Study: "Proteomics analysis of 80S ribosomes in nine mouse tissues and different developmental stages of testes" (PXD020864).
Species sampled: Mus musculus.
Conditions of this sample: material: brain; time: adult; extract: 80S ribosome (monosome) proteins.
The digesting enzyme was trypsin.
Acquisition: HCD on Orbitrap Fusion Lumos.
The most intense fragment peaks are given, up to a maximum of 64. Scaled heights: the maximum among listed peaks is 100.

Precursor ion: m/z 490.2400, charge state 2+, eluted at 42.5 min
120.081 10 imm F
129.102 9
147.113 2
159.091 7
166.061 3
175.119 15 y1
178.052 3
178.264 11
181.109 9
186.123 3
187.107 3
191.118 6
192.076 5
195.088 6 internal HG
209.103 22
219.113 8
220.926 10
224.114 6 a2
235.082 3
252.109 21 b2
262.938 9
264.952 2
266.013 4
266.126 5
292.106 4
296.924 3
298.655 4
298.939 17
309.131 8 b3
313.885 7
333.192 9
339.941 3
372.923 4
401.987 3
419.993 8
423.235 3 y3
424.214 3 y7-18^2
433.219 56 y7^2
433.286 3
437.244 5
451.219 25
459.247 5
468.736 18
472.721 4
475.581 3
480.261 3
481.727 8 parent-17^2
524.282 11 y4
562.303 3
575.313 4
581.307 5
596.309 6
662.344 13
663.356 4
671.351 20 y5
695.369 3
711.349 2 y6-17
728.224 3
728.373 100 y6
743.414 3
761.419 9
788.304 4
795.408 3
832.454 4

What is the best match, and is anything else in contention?
- [Carbamyl]-AHGFTFTR 85%

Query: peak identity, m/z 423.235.
The identity of the m/z 423.235 peak is y3: the last 3 residues (FTR), charge 1+.

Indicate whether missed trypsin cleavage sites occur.
No site was missed.